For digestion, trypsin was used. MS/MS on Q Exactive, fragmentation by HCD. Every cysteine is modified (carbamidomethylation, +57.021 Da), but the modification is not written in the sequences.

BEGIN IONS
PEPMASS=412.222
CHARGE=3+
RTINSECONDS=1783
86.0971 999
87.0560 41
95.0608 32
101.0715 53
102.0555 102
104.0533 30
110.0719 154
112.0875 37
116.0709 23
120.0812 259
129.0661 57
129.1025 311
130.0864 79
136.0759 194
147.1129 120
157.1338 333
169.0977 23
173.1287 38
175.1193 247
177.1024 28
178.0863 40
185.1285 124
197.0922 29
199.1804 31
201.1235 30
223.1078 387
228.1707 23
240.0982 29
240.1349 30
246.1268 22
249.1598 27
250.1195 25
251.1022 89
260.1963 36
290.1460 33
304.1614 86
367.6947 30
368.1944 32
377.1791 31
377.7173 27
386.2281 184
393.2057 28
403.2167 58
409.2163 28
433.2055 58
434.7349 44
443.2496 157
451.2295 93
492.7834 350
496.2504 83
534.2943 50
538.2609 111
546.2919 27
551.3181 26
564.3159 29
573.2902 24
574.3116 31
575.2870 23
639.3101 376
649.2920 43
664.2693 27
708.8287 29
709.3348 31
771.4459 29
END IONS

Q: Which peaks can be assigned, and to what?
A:
- y1+, 175.1193
- y6+, 771.4459
- y6++, 386.2281
- y7++, 443.2496
- y8++, 492.7834
- y9++, 574.3116
- b2+, 251.1022
- y6-NH3++, 377.7173
- y7-NH3++, 434.7349
- a2+, 223.1078
- internal-YVN, 377.1791
- imm L/I, 86.0971
- imm N, 87.0560
- imm E, 102.0555
- imm R-NH3, 112.0875
- imm Y, 136.0759

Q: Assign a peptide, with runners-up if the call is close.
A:
1) SYVNPTELRR: 0.98